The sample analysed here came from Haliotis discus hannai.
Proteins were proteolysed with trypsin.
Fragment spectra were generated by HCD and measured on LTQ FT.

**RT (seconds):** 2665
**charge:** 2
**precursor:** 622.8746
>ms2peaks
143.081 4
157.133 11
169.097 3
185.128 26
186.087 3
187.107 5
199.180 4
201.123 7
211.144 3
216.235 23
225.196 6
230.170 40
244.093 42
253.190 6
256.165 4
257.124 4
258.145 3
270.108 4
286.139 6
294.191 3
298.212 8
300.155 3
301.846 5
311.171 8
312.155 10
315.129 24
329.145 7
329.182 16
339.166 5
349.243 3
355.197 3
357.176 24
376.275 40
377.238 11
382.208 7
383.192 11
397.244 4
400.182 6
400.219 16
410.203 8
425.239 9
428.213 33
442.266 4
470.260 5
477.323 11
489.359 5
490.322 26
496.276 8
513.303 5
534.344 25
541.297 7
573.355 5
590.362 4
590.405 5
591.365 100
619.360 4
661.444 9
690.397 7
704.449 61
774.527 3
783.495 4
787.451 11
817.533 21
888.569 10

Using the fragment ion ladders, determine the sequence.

A neutral mass of 1243.735 Da follows from the precursor at m/z 622.8746 with charge 2+.

y ladder as read from the C-terminus, with water plus a proton (19.018) as the base:
y1 376.275: +357.257 = K(+229.16)
y2 477.323: +101.048 = T
y3 534.344: +57.021 = G
y4 591.365: +57.021 = G
y5 704.449: +113.084 = L/I
y6 817.533: +113.084 = L/I
y7 888.569: +71.036 = A
What is left from the last y ion to MH+: 356.17 = an open gap

b series, N-terminal end first, starting from the mass of a proton (1.007):
b ion 244.093: +243.086 = a mass that would fit D + Q, or E + N, or G + W
b ion 357.176: +113.083 = L/I
b ion 428.213: +71.037 = A
b ion 541.297: +113.084 = L/I

Result: (243.086 Da)LALLGGTK(+229.16), incomplete where a mass is shown. L stands for leucine or isoleucine, which have the same mass.

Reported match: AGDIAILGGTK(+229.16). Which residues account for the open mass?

The gap of 243.086 is AGD, calculated 243.086.
The whole peptide comes to 1243.734 Da, against 1243.735 measured.

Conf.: 0.99
Annotation: 157.133 IA-CO internal; 185.128 IA internal; 230.170 cleaved tag; 244.093 b3; 286.139 GDI internal; 298.212 IAI internal; 300.155 DIA internal; 329.182 a4; 339.166 b4-H2O; 357.176 b4; 376.275 y1; 400.219 a5; 410.203 b5-H2O; 428.213 b5; 477.323 y2; 513.303 a6; 534.344 y3; 541.297 b6; 573.355 y4-H2O; 591.365 y4; 704.449 y5; 817.533 y6; 888.569 y7